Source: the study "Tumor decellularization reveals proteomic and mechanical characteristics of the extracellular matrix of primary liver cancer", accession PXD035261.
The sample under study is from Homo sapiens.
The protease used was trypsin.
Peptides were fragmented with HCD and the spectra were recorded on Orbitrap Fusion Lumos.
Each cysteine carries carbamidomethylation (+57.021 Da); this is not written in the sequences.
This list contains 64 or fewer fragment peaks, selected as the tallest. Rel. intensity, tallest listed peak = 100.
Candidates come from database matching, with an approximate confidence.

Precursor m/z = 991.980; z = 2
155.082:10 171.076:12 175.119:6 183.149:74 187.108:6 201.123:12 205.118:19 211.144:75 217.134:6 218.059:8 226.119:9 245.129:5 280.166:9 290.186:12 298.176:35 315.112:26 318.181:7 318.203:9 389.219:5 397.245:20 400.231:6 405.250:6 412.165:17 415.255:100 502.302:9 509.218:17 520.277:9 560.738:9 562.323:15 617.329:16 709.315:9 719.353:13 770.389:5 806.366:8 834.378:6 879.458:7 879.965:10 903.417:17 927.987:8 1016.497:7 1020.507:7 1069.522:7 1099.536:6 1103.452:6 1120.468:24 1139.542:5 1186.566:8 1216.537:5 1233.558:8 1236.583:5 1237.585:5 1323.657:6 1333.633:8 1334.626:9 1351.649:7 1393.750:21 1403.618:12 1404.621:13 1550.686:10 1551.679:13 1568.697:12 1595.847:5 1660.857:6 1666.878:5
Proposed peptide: CGPPPPIDNGDITSFPLSV
Probability correct: 99%
Chemical formula: C88H135N21O29S; Matched intensity: 72%; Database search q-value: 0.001; Precursor neutral mass: 1981.945 Da; Cleavage: one end was not made by the enzyme; Residues whose order the peaks leave open: C1-G2, P6-I7, N9-D11, T13-S14, S18-V19
Interpreted peaks: 155.08 = internal GP | 183.15 = internal PI-CO | 187.11 = y2-H2O | 201.12 = internal LS | 205.12 = y2 | 211.14 = internal PI | 217.13 = internal FP-CO | 218.06 = b2 | 245.13 = internal FP | 280.17 = internal PLS-H2O | 298.18 = internal PLS | 315.11 = b3 | 318.20 = y3 | 389.22 = internal PPPP | 397.25 = y4-H2O | 405.25 = internal PPPI | 412.17 = b4 | 415.26 = y4 | 502.30 = internal PPPPI | 509.22 = b5 | 520.28 = internal PPPID | 562.32 = y5 | 617.33 = internal PPPPID | 719.35 = b7 | 834.38 = b8 | 1103.45 = b11-NH3 | 1120.47 = b11 | 1216.54 = b12-NH3 | 1233.56 = b12 | 1403.62 = b14-H2O | 1404.62 = b14-NH3 | 1550.69 = b15-H2O | 1551.68 = b15-NH3 | 1568.70 = b15